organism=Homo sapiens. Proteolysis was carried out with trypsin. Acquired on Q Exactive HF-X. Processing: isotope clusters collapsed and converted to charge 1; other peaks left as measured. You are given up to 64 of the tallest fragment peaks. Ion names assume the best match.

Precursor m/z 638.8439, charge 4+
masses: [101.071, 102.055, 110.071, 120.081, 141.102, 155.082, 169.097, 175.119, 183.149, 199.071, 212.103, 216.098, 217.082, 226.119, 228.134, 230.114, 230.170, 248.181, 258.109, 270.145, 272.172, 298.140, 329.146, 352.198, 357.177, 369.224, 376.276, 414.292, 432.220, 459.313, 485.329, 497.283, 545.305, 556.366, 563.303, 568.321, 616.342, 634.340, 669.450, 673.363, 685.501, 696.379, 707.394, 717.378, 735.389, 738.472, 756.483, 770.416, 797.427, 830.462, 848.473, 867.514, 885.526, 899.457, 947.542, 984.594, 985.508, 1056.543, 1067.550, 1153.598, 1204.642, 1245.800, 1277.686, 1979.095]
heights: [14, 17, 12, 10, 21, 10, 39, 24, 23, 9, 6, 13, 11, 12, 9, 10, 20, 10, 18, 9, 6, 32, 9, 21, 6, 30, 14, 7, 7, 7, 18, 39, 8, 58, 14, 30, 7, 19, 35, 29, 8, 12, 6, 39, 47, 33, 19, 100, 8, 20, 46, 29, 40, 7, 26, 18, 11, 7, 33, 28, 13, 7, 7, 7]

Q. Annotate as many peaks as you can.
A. 101.07 is imm Q, 102.06 is imm E, 120.08 is imm F, 175.12 is y1, 226.12 is internal-PGA, 230.17 is tag ion, 298.14 is internal-EAP, 329.15 is internal-QEA, 357.18 is internal-VQE, 432.22 is y3, 545.31 is y4, 563.30 is b3, 616.34 is y5, 634.34 is b4, 673.36 is y6, 707.39 is a5, 717.38 is b5-H2O, 735.39 is b5, 770.42 is y7, 830.46 is b6-H2O, 848.47 is b6, 899.46 is y8, 947.54 is b7, 1067.55 is y10, 1204.64 is b9, 1277.69 is y12

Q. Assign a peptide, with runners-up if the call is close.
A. [+229.1629]-GFEATLVQEAPIPAEPGALQER
P(correct): 99%

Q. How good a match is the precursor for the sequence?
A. The calculated m/z comes out at 638.8444, for an error of -0.8 ppm.

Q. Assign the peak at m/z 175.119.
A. The peak at m/z 175.119 is the ion y1, which here means the last residue (R), charge 1+.

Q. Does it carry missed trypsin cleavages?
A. No missed sites.